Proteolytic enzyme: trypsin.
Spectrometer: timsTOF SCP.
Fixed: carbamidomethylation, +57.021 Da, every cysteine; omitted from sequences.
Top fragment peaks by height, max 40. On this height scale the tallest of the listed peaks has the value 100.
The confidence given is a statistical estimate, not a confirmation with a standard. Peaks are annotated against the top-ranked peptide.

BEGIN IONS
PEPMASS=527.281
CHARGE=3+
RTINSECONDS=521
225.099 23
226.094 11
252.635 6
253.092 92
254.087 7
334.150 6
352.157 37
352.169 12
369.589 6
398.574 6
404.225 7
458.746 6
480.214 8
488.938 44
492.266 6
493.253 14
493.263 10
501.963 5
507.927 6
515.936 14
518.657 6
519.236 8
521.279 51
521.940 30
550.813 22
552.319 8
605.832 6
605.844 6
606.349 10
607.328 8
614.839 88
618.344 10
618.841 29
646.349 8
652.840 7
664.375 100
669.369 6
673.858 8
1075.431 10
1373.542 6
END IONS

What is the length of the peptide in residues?
Its length is 13 residues.

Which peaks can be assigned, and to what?
- y3, 404.225
- y5, 646.349
- y9^2, 550.813
- y10^2, 614.839
- y11^2, 664.375
- y12^3, 488.938
- b2, 253.092
- b3, 352.157
- b4, 480.214
- b11^2, 652.840
- y10-H2O^2, 605.832
- b3-H2O, 334.150
- b8-H2O^2, 458.746
- a2, 225.099
- prec-H2O^3, 521.279

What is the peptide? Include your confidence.
DHVQANLRIEQTR - 0.99